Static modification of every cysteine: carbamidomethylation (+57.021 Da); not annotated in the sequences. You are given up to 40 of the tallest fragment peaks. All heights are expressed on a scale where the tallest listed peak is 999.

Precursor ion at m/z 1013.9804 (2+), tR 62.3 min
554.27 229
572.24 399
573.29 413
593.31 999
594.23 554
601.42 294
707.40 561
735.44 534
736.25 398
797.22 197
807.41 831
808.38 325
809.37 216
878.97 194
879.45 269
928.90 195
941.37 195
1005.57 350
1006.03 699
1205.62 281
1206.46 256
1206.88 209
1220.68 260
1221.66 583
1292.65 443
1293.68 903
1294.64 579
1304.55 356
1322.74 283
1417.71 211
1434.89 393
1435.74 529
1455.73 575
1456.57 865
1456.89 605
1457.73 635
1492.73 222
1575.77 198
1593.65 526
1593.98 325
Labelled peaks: 593.31 = y6; 807.41 = y8 +TL; 1205.62 = y12; 1292.65 = y13 +S; 1455.73 = y14 +Y; 572.24 = b5; 735.44 = b6 +Y; 879.45 = b8 +SG; 1220.68 = b11 +NNI; 1434.89 = b13 +TL; 554.27 = b5-H2O; 1417.71 = b13-NH3; 707.40 = a6; 797.22 = y15^2 or b15^2; 1575.77 = b15-NH3 or y15-NH3; 808.38 = y8+i; 1206.46 = y12+i
Leading candidate: TAVYHYSGNNITLGTACGK
Probability: 99%
Modifications: only the fixed ones
Molecular formula: C87H135N25O29S
Theoretical neutral mass: 2025.9578 Da
Explained intensity: 41%
Source protein: Ribosomal protein eL8/eL30/eS12/Gadd45 domain-containing protein (AB1Y20_007858, A0AB34IT12)
Measured neutral mass: 2025.946 Da
Stretches of unproven order: T1-H5, N9-I11, T12-L13, G14-K19

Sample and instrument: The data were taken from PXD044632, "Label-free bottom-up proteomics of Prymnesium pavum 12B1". The material is from Prymnesium parvum. Digest: trypsin. For these measurements the instrument was Orbitrap Fusion and fragmentation was done by CID. Fragments were measured at unit resolution, so match them within 0.5 m/z.